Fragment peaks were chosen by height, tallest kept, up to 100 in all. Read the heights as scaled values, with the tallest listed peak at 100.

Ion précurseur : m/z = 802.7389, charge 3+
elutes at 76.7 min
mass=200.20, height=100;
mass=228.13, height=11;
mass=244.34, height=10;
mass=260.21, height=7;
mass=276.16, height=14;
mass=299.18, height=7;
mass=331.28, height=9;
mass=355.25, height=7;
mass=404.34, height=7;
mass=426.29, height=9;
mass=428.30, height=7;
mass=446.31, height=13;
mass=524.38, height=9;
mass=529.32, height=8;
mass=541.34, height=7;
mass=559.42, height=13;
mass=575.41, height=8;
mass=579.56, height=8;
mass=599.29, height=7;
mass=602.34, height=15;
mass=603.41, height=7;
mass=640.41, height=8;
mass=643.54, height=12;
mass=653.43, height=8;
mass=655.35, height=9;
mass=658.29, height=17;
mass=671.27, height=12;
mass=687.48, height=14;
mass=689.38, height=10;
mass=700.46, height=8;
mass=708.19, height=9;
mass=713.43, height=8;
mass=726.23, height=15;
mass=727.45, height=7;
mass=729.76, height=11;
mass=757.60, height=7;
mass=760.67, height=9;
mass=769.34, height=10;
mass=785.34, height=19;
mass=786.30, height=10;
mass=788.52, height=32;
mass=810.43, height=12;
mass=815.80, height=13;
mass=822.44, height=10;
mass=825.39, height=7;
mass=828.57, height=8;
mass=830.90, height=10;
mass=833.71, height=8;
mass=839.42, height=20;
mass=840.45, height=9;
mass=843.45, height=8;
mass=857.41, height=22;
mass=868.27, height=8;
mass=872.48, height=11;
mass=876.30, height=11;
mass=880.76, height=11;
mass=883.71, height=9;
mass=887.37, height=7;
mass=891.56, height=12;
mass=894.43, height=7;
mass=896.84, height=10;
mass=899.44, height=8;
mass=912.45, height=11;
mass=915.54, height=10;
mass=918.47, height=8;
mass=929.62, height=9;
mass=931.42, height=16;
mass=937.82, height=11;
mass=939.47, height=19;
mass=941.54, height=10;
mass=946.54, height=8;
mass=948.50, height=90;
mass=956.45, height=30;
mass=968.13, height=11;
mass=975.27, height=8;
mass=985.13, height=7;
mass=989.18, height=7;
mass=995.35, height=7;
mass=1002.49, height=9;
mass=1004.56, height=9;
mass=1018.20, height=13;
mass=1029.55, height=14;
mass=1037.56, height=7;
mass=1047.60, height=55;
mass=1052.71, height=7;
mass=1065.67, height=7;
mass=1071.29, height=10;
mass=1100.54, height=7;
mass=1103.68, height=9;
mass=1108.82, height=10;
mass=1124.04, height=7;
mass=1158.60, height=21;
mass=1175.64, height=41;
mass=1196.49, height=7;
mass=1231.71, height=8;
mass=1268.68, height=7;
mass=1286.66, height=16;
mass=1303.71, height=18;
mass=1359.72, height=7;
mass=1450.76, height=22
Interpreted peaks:
  200.20 a2
  228.13 b2
  260.21 y2
  299.18 b3
  331.28 y3
  446.31 y4
  524.38 y9^2+
  541.34 y5-18
  559.42 y5
  653.43 b7-18
  671.27 b7 or b13-18^2+
  687.48 y6
  726.23 y12^2+
  769.34 b8-17
  788.52 y7
  839.42 b9-18
  857.41 b9
  915.54 b17-18^2+
  918.47 y16^2+
  939.47 b10-17
  948.50 y8
  956.45 b10
  1029.55 y9-18 or b19-18^2+
  1047.60 y9
  1103.68 b11
  1158.60 y10-17
  1175.64 y10
  1231.71 b12
  1286.66 y11-17
  1303.71 y11
  1359.72 b13
  1450.76 y12
Sequence: INAEGSVDAVFQQVC[Carbamidomethyl]TQLDALK
Match probability: 0.99
Source protein: Adenylate kinase isoenzyme 1 (AK1, A0A6J0TPN0)
Protein positions: 174-195
Organism: Pogona vitticeps
Observed mass: 2405.195 Da

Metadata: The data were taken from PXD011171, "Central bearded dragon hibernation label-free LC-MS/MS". The biological source of the sample is Pogona vitticeps. The sample was digested using trypsin. Measured on Orbitrap Fusion Lumos. Low-resolution MS/MS; allow 0.5 m/z on fragment masses.